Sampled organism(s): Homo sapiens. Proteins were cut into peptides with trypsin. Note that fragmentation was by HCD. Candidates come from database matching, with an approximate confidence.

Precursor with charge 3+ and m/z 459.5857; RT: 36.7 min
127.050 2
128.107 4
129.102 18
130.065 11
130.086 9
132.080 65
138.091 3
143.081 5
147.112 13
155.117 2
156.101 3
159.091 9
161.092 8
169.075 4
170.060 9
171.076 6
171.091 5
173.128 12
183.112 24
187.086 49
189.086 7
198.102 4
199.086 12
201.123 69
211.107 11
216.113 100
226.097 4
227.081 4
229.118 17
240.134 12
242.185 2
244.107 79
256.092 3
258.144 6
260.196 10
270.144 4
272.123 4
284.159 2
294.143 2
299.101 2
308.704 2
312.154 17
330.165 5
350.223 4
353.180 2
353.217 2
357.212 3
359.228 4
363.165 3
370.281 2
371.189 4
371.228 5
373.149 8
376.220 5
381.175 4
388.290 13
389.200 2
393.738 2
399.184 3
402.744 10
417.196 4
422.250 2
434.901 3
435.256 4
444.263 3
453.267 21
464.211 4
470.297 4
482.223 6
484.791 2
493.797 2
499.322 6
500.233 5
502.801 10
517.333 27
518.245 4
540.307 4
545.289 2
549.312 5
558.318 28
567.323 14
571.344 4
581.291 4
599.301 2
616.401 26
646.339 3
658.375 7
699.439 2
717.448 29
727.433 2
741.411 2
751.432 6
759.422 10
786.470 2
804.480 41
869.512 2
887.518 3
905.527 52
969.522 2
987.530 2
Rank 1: GWEVTSTVEKIK
Certainty: high, 99%
PTMs: none
Protein match: Acetyl-coenzyme A thioesterase (ACOT12, Q8WYK0)
Protein positions: 367-378
Measured neutral mass: 1375.735 Da
Peaks accounted for: {"129.102": "y1-H2O", "130.086": "y1-NH3", "147.112": "y1", "159.091": "W immonium", "161.092": "int. TS-CO", "171.076": "int. TS-H2O", "173.128": "int. VT-CO", "183.112": "int. VT-H2O", "189.086": "int. TS", "201.123": "int. VT", "211.107": "int. EV-H2O", "216.113": "a2", "226.097": "b2-H2O", "229.118": "int. EV", "240.134": "int. EK-H2O", "242.185": "y2-H2O", "244.107": "b2", "258.144": "int. EK", "260.196": "y2", "308.704": "y5^2", "312.154": "int. EVT-H2O", "330.165": "int. EVT", "350.223": "y6-H2O^2", "353.217": "int. EKI-H2O", "357.212": "int. VEK", "359.228": "y6^2", "370.281": "y3-H2O", "371.228": "int. EKI", "373.149": "b3", "388.290": "y3", "389.200": "int. VTST", "393.738": "y7-H2O^2", "402.744": "y7^2", "417.196": "int. EVTS", "444.263": "y8-H2O^2", "453.267": "y8^2", "470.297": "int. VEKI", "493.797": "y9-H2O^2", "499.322": "y4-H2O", "502.801": "y9^2", "517.333": "y4", "558.318": "y10-H2O^2", "567.323": "y10^2", "616.401": "y5", "699.439": "y6-H2O", "717.448": "y6", "786.470": "y7-H2O", "804.480": "y7", "887.518": "y8-H2O", "905.527": "y8"}